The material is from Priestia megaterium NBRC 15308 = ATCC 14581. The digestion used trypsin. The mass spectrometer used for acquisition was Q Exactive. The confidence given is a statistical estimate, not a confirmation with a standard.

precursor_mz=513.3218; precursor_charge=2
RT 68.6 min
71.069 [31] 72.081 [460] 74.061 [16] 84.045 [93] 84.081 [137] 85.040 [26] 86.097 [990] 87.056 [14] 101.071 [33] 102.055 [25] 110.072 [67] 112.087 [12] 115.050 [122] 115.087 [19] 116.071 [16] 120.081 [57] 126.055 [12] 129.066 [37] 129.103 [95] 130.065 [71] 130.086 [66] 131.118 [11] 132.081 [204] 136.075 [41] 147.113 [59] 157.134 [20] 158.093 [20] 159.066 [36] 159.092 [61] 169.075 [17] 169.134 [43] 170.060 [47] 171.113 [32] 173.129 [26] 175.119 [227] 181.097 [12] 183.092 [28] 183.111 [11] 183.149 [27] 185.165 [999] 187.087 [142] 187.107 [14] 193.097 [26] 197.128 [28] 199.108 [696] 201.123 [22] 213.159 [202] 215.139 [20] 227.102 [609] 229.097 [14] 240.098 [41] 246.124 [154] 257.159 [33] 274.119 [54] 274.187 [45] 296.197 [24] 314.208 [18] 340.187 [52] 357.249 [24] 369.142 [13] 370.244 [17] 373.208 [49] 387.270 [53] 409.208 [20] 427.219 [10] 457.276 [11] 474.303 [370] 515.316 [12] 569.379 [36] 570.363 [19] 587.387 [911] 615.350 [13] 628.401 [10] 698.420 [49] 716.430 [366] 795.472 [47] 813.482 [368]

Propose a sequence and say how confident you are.
#1 LVPELSLVR: confident

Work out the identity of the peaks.
185.165 is a(2)+ | 86.097 is imm L/I | 587.387 is y(5)+ | 199.108 is internal-PE-CO | 227.102 is internal-PE | 72.081 is imm V | 474.303 is y(4)+ | 813.482 is y(7)+ | 716.430 is y(6)+ | 175.119 is y(1)+ | 213.159 is b(2)+ | 84.045 is imm E-H2O | 387.270 is y(3)+ | 340.187 is internal-PEL | 698.420 is y(6)-H2O+ | 795.472 is y(7)-H2O+ | 274.187 is y(2)+ | 169.134 is internal-VP-CO | 569.379 is y(5)-H2O+ | 257.159 is y(2)-NH3+ | 197.128 is internal-VP | 173.129 is internal-LS-CO | 102.055 is imm E | 296.197 is internal-LSL-H2O | 201.123 is internal-LS | 158.093 is y(1)-NH3+ | 570.363 is y(5)-NH3+ | 314.208 is internal-LSL | 370.244 is y(3)-NH3+ | 112.087 is imm R-NH3 | 457.276 is y(4)-NH3+ | 183.111 is internal-LS-H2O | 427.219 is internal-PELS

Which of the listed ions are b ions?
b2.